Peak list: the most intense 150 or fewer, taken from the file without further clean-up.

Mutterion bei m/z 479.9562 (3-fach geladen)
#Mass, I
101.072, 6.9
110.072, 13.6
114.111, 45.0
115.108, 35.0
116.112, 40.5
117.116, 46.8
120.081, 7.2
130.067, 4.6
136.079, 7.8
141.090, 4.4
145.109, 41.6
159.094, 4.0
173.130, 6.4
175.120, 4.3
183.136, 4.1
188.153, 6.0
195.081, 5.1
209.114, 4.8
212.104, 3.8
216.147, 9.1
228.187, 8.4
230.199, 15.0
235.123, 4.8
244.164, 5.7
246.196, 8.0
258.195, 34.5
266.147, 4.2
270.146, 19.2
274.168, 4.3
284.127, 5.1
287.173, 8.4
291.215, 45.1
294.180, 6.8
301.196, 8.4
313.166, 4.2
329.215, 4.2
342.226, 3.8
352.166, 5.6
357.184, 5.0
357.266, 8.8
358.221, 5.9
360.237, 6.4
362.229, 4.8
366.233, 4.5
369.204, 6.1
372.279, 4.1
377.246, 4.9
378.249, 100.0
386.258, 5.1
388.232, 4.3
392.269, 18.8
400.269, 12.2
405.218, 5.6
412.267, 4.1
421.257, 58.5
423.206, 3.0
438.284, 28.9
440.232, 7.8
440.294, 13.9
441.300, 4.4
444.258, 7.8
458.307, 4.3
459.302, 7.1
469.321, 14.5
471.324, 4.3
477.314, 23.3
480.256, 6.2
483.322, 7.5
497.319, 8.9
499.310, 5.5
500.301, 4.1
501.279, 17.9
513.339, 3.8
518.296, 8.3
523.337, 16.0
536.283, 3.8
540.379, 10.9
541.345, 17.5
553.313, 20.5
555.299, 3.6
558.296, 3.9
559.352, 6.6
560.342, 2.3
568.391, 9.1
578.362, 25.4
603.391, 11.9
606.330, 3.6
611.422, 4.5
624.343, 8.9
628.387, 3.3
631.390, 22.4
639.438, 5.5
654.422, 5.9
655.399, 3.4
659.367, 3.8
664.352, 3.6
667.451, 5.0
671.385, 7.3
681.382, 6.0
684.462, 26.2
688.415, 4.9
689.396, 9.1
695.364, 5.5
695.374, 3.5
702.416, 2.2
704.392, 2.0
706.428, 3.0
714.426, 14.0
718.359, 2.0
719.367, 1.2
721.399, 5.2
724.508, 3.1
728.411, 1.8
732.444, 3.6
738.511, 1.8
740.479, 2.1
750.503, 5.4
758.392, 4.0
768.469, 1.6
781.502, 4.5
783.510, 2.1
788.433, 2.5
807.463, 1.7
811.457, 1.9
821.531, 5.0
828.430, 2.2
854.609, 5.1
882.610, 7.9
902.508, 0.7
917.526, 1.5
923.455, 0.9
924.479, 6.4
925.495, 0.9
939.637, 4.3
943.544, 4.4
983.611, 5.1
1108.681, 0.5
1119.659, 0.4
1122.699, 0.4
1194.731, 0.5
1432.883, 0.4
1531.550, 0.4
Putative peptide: [iTRAQ4plex]-LYPLTQTVSK[iTRAQ4plex]
Confidence: confident
Other candidates: n/a
Modifications: an iTRAQ 4-plex tag on the N-terminus and an iTRAQ 4-plex tag on K10 | Chemical formula: C61[13C]6H112N14[15N]2O18 | Error: -1.0 ppm | Explained intensity: 46% | Observed mass: 1436.847 Da | Residues whose order the peaks leave open: P3-L4
Matched peaks: Imm-Q (101.072); reporter (114.111); reporter (115.108); reporter (116.112); reporter (117.116); cleaved tag (145.109); a1 (230.199); b1 (258.195); y1 (291.215); y2-H2O (360.237); y2 (378.249); b2 (421.257); y3-H2O (459.302); y3 (477.314); b3-H2O (500.301); y4 (578.362); b4 (631.390); y5-H2O (688.415); y5-NH3 (689.396); y5 (706.428); b5-H2O (714.426); b5 (732.444); y6 (807.463); b7-H2O (943.544)

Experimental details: The sample originates from Acidithiobacillus ferrooxidans ATCC 53993. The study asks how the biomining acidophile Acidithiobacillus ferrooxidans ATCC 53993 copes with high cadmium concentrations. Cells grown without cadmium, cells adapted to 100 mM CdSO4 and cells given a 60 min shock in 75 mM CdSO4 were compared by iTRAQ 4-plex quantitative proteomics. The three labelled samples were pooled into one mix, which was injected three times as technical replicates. Sample details: strain: ATCC 53993; material: cells; itraq mix: control (114), adapted to 100 mM CdSO4 (115), 60 min shock in 75 mM CdSO4 (116). Protein cleavage by trypsin. Instrument | TripleTOF 5600.